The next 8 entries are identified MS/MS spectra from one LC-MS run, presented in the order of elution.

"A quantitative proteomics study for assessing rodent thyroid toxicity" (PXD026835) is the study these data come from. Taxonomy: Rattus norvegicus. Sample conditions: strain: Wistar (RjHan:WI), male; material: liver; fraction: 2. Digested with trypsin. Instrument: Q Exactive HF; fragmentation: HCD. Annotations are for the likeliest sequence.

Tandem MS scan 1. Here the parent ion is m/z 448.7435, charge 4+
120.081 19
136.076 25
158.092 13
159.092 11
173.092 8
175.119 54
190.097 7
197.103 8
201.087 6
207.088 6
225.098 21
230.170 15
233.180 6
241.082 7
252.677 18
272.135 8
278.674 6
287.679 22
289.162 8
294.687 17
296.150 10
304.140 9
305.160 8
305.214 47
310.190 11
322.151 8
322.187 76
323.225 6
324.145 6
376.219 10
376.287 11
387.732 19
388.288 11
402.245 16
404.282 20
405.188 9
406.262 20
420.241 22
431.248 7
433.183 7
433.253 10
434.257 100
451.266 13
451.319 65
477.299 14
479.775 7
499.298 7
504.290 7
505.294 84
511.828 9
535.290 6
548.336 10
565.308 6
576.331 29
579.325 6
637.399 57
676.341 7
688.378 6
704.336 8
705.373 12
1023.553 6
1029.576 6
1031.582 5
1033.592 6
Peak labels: 451.319: y1 +K[+304.2071], 637.399: y2 +W, 387.732: y3++ +H, 431.248: y4++ +S, 479.775: y5++ +P, 434.257: b1 +[+304.2071]-E, 505.294: b2 +A, 576.331: b3 +A, 705.373: b4 +E, 535.290: y6-H2O++, 406.262: a1, 477.299: a2, 548.336: a3, 304.140: int(PSH-H2O), 322.151: int(PSH), 159.092: imm. W, 305.214: tag ion
Best hit: [+304.2071]-EAAEEPSHWK[+304.2071] (0.99)
Mass error: +0.0 ppm
Measured neutral mass: 1790.945 Da

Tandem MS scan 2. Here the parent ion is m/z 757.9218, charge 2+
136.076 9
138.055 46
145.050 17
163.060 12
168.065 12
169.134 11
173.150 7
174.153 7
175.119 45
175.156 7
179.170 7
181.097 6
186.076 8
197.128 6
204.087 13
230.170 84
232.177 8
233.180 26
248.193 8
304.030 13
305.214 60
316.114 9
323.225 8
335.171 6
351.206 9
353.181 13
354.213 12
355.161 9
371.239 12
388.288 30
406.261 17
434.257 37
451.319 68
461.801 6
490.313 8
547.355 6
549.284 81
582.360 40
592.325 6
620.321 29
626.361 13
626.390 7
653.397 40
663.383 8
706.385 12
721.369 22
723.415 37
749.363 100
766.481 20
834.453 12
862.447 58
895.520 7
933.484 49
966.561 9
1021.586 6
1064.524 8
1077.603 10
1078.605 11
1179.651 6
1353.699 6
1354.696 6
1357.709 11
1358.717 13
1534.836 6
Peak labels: 451.319: y1 +K[+304.2071], 582.360: y2 +M, 653.397: y3 +A, 766.481: y4 +L, 895.520: y5 +E, 966.561: y6 +A, 434.257: b1 +[+304.2071]-E, 549.284: b2 +D, 620.321: b3 +A, 749.363: b4 +E, 862.447: b5 +L, 933.484: b6 +A, 1064.524: b7 +M, 406.261: a1, 592.325: a3, 721.369: a4, 834.453: a5, 316.114: int(DAE), 305.214: tag ion
Best hit: [+304.2071]-EDAELAMK[+304.2071] (0.99)
Mass error: -1.1 ppm
Protein match: 2-Hydroxyacid oxidase 2 (Hao2, Q07523)
Measured neutral mass: 1513.829 Da
Probably mixed in: [+304.2071]-K[+304.2071]GQGLTGPSLPPGTPVR (3+), giving 175.119: y1, 371.239: y3, 626.361: y6, 723.415: y7, 1077.603: y11

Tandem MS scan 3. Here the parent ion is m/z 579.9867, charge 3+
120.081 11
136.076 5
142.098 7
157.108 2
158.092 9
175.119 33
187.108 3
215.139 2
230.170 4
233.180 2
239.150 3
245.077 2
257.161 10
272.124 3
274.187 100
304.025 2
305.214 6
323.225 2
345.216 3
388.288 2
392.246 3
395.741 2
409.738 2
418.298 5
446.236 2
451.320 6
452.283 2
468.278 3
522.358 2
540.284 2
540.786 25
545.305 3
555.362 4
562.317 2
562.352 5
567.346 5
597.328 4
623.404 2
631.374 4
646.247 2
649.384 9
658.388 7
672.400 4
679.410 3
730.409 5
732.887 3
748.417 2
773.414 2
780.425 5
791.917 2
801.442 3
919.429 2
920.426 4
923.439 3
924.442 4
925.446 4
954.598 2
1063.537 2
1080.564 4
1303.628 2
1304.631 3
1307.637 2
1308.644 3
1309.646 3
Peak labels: 175.119: y1 +R, 274.187: y2 +V, 446.236: y4 +GD, 545.305: y5 +V, 658.388: y6 +I, 773.414: y7 +D, 418.298: b1 +[+304.2071]-L, 345.216: b3++ +RD, 409.738: b4++ +E, 1080.564: b6 +FD, 540.786: b6++, 597.328: b7++ +I, 732.887: b10++ +VGD, 157.108: y1-H2O, 158.092: y1-NH3, 257.161: y2-NH3, 1303.628: y11-NH3, 672.400: b3-NH3, 801.442: b4-NH3, 1063.537: b6-NH3, 245.077: int(DE), 272.124: int(VGD), 120.081: imm. F, 305.214: tag ion, 1304.631: y11-NH3 isotope
Best hit: [+304.2071]-LRDEFDIVGDVR (0.99)
Mass error: +0.0 ppm
Protein match: Alanine--glyoxylate aminotransferase 2, mitochondrial (Agxt2, Q64565)
Measured neutral mass: 1736.938 Da

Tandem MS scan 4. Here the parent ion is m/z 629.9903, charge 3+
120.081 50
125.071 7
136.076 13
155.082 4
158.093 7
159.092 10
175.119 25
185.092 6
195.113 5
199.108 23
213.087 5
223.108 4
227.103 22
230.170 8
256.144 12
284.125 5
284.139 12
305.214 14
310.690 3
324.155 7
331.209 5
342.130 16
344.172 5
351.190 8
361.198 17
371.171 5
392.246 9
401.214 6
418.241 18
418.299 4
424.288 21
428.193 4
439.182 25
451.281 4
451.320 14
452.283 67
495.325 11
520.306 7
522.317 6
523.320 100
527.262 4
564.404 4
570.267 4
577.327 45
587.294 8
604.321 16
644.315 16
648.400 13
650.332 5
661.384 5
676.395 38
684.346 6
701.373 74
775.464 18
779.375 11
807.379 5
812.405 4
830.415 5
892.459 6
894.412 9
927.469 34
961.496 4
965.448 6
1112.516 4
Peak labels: 175.119: y1 +R, 331.209: y3 +GV, 418.241: y4 +S, 604.321: y5 +W, 701.373: y6 +P, 351.190: y6++, 830.415: y7 +E, 927.469: y8 +P, 452.283: b1 +[+304.2071]-F, 523.320: b2 +A, 961.496: b6, 158.093: y1-NH3, 401.214: y4-NH3, 587.294: y5-NH3, 684.346: y6-NH3, 812.405: y7-H2O, 424.288: a1, 495.325: a2, 185.092: int(DP-CO), 195.113: int(PP), 199.108: int(PE-CO), 213.087: int(DP), 227.103: int(PE), 256.144: int(PW-CO), 284.139: int(PW), 324.155: int(PPE), 342.130: int(PED), 371.171: int(PWS), 428.193: int(PWSG), 439.182: int(PPED), 527.262: int(PWSGV), 120.081: imm. F, 159.092: imm. W, 305.214: tag ion
Best hit: [+304.2071]-FAPPEDPEPWSGVR (0.99)
Mass error: +0.2 ppm
Measured neutral mass: 1886.949 Da

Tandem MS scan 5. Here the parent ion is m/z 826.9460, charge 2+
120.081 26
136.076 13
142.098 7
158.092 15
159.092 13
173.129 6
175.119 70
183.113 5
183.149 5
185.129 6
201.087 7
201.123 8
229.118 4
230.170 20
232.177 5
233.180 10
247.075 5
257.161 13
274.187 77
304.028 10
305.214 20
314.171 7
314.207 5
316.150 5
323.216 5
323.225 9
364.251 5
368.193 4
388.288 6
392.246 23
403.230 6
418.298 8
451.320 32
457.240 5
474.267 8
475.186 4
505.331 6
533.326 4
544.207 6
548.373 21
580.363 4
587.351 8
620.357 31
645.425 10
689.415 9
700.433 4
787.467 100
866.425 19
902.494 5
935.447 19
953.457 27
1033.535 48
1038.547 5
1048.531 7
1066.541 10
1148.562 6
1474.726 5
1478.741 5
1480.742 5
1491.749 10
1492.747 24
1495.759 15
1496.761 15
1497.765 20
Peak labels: 175.119: y1 +R, 274.187: y2 +V, 403.230: y3 +E, 474.267: y4 +A, 587.351: y5 +I, 700.433: y6 +I, 787.467: y7 +S, 902.494: y8 +D, 1033.535: y9 +M, 1148.562: y10 +D, 392.246: b1 +[+304.2071]-S, 505.331: b2 +L, 620.357: b3 +D, 866.425: b5 +MD, 953.457: b6 +S, 1066.541: b7 +I, 158.092: y1-NH3, 257.161: y2-NH3, 457.240: y4-NH3, 935.447: b6-H2O, 1048.531: b7-H2O, 364.251: a1, 1038.547: a7, 173.129: int(SI-CO), 183.113: int(SI-H2O), 185.129: int(IA), 201.087: int(AE), 201.123: int(SI), 229.118: int(LD), 247.075: int(DM), 314.171: int(IAE), 314.207: int(SII), 316.150: int(DSI), 475.186: int(LDMD), 305.214: tag ion
Best hit: [+304.2071]-SLDMDSIIAEVR (0.99)
Mass error: -0.1 ppm
Measured neutral mass: 1651.877 Da

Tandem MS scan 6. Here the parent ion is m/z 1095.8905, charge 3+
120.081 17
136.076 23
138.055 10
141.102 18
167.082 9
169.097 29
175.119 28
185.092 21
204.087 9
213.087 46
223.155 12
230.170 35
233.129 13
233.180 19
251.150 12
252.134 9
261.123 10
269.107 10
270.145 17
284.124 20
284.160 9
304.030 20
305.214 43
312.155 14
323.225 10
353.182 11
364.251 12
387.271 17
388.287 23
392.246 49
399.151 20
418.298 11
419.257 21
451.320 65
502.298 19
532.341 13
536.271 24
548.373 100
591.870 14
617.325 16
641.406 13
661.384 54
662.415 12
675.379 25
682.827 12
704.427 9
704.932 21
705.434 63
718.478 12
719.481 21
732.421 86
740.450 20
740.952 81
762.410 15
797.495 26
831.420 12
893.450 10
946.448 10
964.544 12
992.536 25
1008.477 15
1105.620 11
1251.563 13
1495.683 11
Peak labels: 451.320: y1 +K[+304.2071], 548.373: y2 +P, 662.415: y3 +N, 392.246: b1 +[+304.2071]-S, 675.379: b3 +PW, 762.410: b4 +S, 893.450: b5 +M, 1008.477: b6 +D, 1251.563: b8 +EN, 364.251: a1, 136.076: imm. Y, 305.214: tag ion
Best hit: [+304.2071]-SPWSMDENLM[+15.9949]HISYEAGILENPK[+304.2071] (0.90)
Mass error: +4.7 ppm
Protein match: Argininosuccinate synthase (Ass1, P09034)
Measured neutral mass: 3284.650 Da

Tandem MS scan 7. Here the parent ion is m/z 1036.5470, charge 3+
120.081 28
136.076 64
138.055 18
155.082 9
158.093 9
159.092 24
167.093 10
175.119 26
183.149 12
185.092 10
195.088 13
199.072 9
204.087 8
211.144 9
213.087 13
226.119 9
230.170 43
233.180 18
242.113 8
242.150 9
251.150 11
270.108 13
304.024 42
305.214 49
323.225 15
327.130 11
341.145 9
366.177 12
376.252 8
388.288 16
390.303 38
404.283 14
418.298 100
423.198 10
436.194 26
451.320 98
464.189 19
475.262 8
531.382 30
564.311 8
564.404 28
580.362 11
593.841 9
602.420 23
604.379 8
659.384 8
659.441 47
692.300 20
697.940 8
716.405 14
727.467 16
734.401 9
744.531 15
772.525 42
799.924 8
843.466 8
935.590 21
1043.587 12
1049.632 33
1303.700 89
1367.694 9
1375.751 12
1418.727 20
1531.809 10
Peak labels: 175.119: y1 +R, 475.262: y5, 659.384: y7 +AL, 1367.694: y13, 418.298: b1 +[+304.2071]-I, 531.382: b2 +L, 602.420: b3 +A, 659.441: b4 +G, 772.525: b5 +L, 935.590: b6 +Y, 1049.632: b7 +N, 1375.751: b11, 158.093: y1-NH3, 843.466: y9-CH4SO, 1043.587: y11-CH4SO, 1303.700: y13-CH4SO, 1418.727: y14-CH4SO, 1531.809: y15-CH4SO, 390.303: a1, 744.531: a5, 242.150: int(LAG), 270.108: int(PGD), 327.130: int(PGDG), 366.177: int(HID), 423.198: int(DGHI), 464.189: int(PGDGH), 136.076: imm. Y, 305.214: tag ion
Best hit: [+304.2071]-ILAGLYNPGDGHIDPYSLTM[+15.9949]ALATGAR (0.90)
Mass error: +3.5 ppm
Protein match: Dimethylglycine dehydrogenase, mitochondrial (Dmgdh, Q63342)
Measured neutral mass: 3106.619 Da

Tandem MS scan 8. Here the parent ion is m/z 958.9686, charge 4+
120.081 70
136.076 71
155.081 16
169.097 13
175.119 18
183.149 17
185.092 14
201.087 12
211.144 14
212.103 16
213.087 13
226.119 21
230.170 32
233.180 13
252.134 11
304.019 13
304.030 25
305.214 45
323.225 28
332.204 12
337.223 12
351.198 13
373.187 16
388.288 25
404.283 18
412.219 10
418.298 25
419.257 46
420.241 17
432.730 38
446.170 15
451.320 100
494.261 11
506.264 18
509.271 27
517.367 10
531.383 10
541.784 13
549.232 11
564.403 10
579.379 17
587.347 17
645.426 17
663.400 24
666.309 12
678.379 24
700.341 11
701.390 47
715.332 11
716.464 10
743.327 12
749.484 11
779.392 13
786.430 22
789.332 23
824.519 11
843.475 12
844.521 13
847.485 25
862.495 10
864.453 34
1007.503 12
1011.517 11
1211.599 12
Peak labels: 451.320: y1 +K[+304.2071], 663.400: y3 +PD, 332.204: y3++, 847.485: y5 +PS, 419.257: b1 +[+304.2071]-N, 587.347: b3 +PA, 701.390: b4 +N, 864.453: b5 +Y, 1011.517: b6 +F, 1211.599: b8 +AE, 252.134: int(PPG), 446.170: int(PSNM[+15.9949]), 494.261: int(PPGIE), 120.081: imm. F, 136.076: imm. Y, 305.214: tag ion
Best hit: [+304.2071]-NPANYFAEVEQM[+15.9949]AFDPSNM[+15.9949]PPGIEPSPDK[+304.2071] (0.90)
Mass error: +5.1 ppm
Protein match: Catalase (Cat, P04762)
Measured neutral mass: 3831.845 Da